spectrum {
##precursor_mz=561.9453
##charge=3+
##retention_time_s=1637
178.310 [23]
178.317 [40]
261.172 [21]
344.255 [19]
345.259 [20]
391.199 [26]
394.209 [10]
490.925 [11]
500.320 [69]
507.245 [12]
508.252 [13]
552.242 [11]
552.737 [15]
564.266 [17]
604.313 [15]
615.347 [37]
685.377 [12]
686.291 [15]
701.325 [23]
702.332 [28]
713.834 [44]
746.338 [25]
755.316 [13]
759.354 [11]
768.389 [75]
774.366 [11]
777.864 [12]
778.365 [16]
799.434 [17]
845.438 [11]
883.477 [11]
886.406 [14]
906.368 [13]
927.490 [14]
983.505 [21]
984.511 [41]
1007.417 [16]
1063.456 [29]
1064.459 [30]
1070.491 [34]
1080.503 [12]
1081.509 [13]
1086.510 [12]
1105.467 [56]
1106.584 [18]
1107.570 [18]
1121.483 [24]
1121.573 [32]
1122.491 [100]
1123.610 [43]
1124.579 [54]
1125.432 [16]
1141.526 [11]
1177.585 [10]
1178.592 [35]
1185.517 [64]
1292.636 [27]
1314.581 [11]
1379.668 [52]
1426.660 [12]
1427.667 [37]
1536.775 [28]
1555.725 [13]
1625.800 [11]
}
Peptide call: LQLQDSPQGHGNSRF
Est. probability: 99%
Modifications: none
Calculated monoisotopic mass: 1682.8125 Da
Cleavages seen: 12 of 14
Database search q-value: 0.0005
Source protein: Cubilin (CUBN, O60494)
Taxon: Homo sapiens
Order taken from the database: L3-Q4, S6-P7
Interpreted peaks: 394.209 = z3+1 | 500.320 = c4 | 507.245 = z4 | 508.252 = z4+1 | 564.266 = z5 | 615.347 = c5 | 701.325 = z6 | 702.332 = z6+1 | 713.834 = z13^2 | 759.354 = z7+1 | 768.389 = c14^2 | 774.366 = y7 | 777.864 = z14^2 | 778.365 = z14^2 iso1 | 799.434 = c7 | 886.406 = z8 | 927.490 = c8 | 983.505 = c9-1 | 984.511 = c9 | 1070.491 = z10 | 1086.510 = y10 | 1121.573 = c10 | 1177.585 = c11-1 | 1178.592 = c11 | 1185.517 = z11 | 1292.636 = c12 | 1314.581 = z12+1 | 1379.668 = c13 | 1426.660 = z13 | 1427.667 = z13+1 | 1555.725 = z14+1

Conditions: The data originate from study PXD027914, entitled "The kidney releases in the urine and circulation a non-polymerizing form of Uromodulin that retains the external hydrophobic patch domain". Sample organism: Homo sapiens. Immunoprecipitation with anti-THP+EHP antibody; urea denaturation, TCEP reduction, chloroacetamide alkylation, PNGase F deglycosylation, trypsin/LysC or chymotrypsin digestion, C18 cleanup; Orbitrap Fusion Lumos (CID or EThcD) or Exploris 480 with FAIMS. Conditions of this sample: method: Orbitrap Fusion Lumos, chymotrypsin digest, EThcD. Proteolysis: chymotrypsin. Ions fragmented via EThcD.